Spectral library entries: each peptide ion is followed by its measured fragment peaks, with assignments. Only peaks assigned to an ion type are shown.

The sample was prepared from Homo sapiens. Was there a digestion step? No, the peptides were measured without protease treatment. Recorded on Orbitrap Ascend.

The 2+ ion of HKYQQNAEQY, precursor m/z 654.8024
110.071 10.5 <immonium H>
136.076 9.8 <immonium Y>
182.081 12.5 <y1+>
240.098 10.0 <int. EQ-H2O>
248.151 4.7 <b2-H2O+>
258.109 4.8 <int. EQ>
266.161 10.1 <b2+>
292.129 37.4 <y2-H2O+>
293.113 32.5 <y2-NH3+>
310.140 13.0 <y2+>
422.155 6.5 <y3-NH3+>
429.226 4.5 <b3+>
435.715 5.4 <b7++>
491.234 6.3 <b8-H2O++>
555.261 9.4 <b9-H2O++>
557.283 6.4 <b4+>
685.344 11.4 <b5+>
782.360 13.6 <b6-NH3+>
799.384 12.3 <b6+>
853.399 22.4 <b7-NH3+>
870.420 27.0 <b7+>
981.455 7.7 <b8-H2O+>
982.440 37.1 <b8-NH3+>
999.465 100.0 <b8+>
1110.498 24.4 <b9-NH3+>
1127.523 68.9 <b9+>
1308.598 77.2 <parent+>
Estimated confidence: 99%

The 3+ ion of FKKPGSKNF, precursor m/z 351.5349
120.081 100.0 <immonium F>
166.087 7.4 <y1+>
216.134 3.6 <int. SK>
242.114 2.8 <int. PGS>
257.197 4.8 <int. KK>
259.143 2.1 <b2-NH3+>
276.171 5.3 <b2+>
370.209 8.5 <int. KPGS>
484.252 4.0 <int. PGSKN>
552.279 3.0 <y5+>
632.305 4.7 <y6-NH3+>
649.331 30.6 <y6+>
760.403 2.5 <y7-NH3+>
773.467 6.1 <b7+>
777.426 8.2 <y7+>
870.486 3.9 <b8-NH3+>
888.494 4.9 <y8-NH3+>
905.521 14.8 <y8+>
1052.589 12.1 <parent+>
Estimated confidence: 99%